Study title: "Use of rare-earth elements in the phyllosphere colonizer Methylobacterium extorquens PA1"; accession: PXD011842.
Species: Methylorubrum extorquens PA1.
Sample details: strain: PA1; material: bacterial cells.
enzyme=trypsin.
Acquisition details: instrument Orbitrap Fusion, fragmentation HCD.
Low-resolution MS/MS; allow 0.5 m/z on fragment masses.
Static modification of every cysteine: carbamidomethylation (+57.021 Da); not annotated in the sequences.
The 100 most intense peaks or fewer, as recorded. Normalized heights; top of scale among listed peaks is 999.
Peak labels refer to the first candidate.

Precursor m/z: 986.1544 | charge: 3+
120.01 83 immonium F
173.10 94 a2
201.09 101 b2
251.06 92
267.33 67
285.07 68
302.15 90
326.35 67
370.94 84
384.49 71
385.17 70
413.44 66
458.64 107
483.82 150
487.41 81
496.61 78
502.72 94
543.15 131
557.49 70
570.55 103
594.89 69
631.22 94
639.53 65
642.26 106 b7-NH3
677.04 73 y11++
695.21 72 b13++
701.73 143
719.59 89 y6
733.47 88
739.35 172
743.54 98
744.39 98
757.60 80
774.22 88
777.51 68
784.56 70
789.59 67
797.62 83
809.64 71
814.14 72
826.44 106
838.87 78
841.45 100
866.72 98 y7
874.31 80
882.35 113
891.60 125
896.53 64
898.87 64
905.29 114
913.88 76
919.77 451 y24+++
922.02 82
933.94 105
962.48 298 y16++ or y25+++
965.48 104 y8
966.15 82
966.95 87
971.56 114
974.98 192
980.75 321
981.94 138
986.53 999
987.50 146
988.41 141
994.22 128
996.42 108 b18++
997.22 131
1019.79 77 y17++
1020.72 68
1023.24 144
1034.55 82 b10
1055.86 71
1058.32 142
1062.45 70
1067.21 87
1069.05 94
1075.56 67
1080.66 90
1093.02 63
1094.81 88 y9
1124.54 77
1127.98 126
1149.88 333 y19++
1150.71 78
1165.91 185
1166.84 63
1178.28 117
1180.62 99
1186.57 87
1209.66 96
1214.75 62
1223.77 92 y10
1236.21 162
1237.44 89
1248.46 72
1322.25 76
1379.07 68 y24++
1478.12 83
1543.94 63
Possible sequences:
1. AENGDTAFLDKPESEEEEVFFALLKK (prob. 99%)
Elemental formula: C133H202N30O46
Calculated mass: 2955.4389 Da
Matched intensity: 21%
Backbone bonds with an ion: 11 of 25
From protein: Adenosylhomocysteinase (ahcY, A9VYP7)
Taxon: Methylorubrum extorquens